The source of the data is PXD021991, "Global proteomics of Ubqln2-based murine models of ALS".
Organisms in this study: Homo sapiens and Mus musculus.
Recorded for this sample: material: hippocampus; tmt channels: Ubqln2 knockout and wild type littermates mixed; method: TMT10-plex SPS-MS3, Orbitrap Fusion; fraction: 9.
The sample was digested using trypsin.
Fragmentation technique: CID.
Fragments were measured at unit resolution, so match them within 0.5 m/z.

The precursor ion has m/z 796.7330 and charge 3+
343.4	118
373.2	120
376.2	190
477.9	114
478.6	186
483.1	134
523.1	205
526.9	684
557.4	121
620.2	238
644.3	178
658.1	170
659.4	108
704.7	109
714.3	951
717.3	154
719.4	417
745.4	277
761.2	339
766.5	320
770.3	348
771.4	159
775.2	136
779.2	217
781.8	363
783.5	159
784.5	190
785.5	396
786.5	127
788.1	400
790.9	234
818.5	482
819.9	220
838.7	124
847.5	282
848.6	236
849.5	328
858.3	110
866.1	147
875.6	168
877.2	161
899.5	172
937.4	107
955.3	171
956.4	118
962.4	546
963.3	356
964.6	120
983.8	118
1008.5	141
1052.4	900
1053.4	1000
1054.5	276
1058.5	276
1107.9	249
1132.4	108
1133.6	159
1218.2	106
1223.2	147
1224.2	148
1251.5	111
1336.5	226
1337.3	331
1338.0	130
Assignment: [+229.1629]-NFEVQDTC[+57.0215]LPHC[+57.0215]WVVVR, probability 0.99
Formula: C103[13C]4H163N28[15N]O29S2; Mass error: +2.3 ppm; Share of listed intensity explained: 44%; Protein: Probable tRNA(His) guanylyltransferase (Thg1l, Q9CY52); Protein's organism: Mus musculus; Residues whose order the peaks leave open: N1-E3, T7-L9, W13-V14
Assigned peaks: 373.2 is y(3), 526.9 is y(8)^2, 557.4 is y(13)^3, 620.2 is b(3), 714.3 is y(11)^2, 717.3 is b(10)^2, 719.4 is b(4), 785.5 is b(11)^2, 790.9 is precursor-H2O^3, 818.5 is y(6), 847.5 is b(5), 866.1 is b(12)^2, 937.4 is y(7)-H2O, 955.3 is y(7), 956.4 is y(7) 13C, 962.4 is b(6), 963.3 is b(6) 13C, 1008.5 is b(14)^2, 1052.4 is y(8), 1107.9 is b(16)^2, 1336.5 is b(9)